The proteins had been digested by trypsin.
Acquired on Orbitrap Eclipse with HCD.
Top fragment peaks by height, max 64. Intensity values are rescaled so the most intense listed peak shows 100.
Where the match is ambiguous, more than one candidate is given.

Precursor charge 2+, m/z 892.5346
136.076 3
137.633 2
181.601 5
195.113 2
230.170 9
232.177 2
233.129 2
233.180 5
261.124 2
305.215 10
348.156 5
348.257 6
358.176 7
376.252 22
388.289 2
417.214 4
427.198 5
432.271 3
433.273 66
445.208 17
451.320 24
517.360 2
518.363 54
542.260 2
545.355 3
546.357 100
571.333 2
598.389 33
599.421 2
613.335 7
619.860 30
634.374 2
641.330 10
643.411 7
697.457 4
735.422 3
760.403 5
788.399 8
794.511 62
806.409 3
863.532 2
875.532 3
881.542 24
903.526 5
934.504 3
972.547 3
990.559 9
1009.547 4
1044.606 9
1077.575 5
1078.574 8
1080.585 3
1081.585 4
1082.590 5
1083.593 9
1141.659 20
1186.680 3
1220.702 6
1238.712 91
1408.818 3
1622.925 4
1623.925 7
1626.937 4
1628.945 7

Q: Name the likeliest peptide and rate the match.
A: (+304.21)-AGLPPYSPVFK(+304.21) (near certain, 99%)

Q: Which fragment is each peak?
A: 136.076 Y immonium; 195.113 PP internal; 233.129 PY-CO internal; 261.124 PY internal; 305.215 tag ion; 348.156 PYS internal; 348.257 a1; 358.176 PPY internal; 376.252 b1; 432.271 y5-H2O 2+; 433.273 b2; 445.208 PPYS internal; 451.320 y1; 518.363 a3; 542.260 PPYSP internal; 546.357 b3; 571.333 y7 2+; 598.389 y2; 619.860 y8 2+; 641.330 PPYSPV internal; 643.411 b4; 697.457 y3; 794.511 y4; 863.532 y5-H2O; 875.532 a6; 881.542 y5; 903.526 b6; 972.547 b7-H2O; 990.559 b7; 1044.606 y6; 1141.659 y7; 1186.680 b9; 1220.702 y8-H2O; 1238.712 y8; 1408.818 y10